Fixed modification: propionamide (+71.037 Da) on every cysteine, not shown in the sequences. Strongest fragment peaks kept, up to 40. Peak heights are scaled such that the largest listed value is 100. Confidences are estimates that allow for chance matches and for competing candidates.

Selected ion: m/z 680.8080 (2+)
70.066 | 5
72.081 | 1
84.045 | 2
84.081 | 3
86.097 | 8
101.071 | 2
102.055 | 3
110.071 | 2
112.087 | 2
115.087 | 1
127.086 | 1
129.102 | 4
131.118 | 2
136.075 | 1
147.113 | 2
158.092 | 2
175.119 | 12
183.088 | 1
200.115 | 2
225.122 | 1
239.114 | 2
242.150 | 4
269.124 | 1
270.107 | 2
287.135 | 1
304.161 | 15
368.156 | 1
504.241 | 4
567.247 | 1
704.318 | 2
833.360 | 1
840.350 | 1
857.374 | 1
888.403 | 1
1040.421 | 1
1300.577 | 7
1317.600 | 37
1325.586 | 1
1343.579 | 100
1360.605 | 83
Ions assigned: 84.045 -> immonium E-H2O | 101.071 -> immonium Q | 102.055 -> immonium E | 112.087 -> immonium R-NH3 | 158.092 -> y1-NH3 | 175.119 -> y1 | 200.115 -> b1 | 287.135 -> y2-NH3 | 304.161 -> y2 | 504.241 -> y4 | 704.318 -> y6 | 833.360 -> y7 | 840.350 -> b7-NH3 | 857.374 -> b7 | 1040.421 -> b9-NH3 | 1360.605 -> parent
Top hit: [Carbamyl]-RAQEEAEAEER, low, 40%

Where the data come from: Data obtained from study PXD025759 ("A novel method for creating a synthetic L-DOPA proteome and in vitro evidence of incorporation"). Sample origin: Homo sapiens. Sample conditions: strain: SH-SY5Y; material: cell lysate tryptic digest (pooled, untreated cells); treatment: none (unconverted control digest); dose: none. Protein cleavage by trypsin. Mass spectrometer used: Q Exactive.